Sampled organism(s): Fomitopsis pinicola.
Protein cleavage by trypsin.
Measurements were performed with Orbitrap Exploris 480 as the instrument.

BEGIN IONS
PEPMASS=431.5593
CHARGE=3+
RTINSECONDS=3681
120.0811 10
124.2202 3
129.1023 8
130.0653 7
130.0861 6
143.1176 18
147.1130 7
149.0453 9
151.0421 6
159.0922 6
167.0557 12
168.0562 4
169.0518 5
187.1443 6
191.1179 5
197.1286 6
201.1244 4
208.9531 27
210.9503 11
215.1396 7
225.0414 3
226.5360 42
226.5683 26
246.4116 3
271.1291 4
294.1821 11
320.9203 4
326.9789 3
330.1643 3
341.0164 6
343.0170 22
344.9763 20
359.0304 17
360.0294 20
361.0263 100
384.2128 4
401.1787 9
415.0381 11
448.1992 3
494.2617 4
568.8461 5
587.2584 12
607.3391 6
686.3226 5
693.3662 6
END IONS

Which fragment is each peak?
y1	147.1130
y2	294.1821
y4	494.2617
b3	401.1787
b4	587.2584
b5	686.3226
y1-H2O	129.1023
y1-NH3	130.0861
imm F	120.0811
imm W	159.0922

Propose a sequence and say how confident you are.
{"ERDWVLAEFK": "very high"}

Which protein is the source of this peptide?
ATP-dependent RNA helicase DBP2-A (FOMPIDRAFT_1025306, S8DVU6, Fomitopsis schrenkii), residues 386 to 395.

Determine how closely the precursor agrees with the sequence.
Theoretical m/z = 431.5593, thus error = 0.0 ppm.

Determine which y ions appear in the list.
y1, y2 and y4.

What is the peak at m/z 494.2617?
For m/z 494.2617, the assignment is y4: the last 4 residues (AEFK), charge 1+.